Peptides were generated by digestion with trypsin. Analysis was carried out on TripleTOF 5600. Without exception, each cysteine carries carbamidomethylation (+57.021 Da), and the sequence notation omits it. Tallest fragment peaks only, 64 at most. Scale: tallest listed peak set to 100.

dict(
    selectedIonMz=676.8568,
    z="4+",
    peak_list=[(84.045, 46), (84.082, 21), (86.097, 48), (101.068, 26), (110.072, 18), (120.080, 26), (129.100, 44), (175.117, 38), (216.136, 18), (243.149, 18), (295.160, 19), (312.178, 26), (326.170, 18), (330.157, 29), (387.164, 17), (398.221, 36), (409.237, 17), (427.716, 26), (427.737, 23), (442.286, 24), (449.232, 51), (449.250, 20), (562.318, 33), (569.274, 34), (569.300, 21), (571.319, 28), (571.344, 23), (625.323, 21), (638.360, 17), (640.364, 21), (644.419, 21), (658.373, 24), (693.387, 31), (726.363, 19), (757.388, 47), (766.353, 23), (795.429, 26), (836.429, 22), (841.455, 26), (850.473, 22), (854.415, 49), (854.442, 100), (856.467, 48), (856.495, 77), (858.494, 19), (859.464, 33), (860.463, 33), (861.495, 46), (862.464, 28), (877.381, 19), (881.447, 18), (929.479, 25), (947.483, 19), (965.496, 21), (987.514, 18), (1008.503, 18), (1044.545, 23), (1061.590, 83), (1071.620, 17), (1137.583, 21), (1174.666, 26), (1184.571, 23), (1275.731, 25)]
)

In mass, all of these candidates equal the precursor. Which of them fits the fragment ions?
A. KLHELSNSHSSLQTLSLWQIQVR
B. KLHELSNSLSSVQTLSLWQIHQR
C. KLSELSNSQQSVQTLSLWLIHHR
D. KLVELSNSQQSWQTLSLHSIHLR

Best fit: C

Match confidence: 0.90
Peaks accounted for: 175.117 [y1], 312.178 [y2], 449.232 [y3], 562.318 [y4], 861.495 [y6], 1061.590 [y8], 1174.666 [y9], 1275.731 [y10], 638.360 [y10++], 795.429 [y13++], 571.344 [b5], 658.373 [b6], 859.464 [b8], 987.514 [b9], 693.387 [y11-H2O++], 850.473 [y14-H2O++], 640.364 [b6-H2O], 841.455 [b8-H2O], 1184.571 [b11-H2O], 757.388 [b14-NH3++], 84.045 [imm(E-H2O)], 86.097 [imm(L/I)], 110.072 [imm(H)], 860.463 [b8 isotope]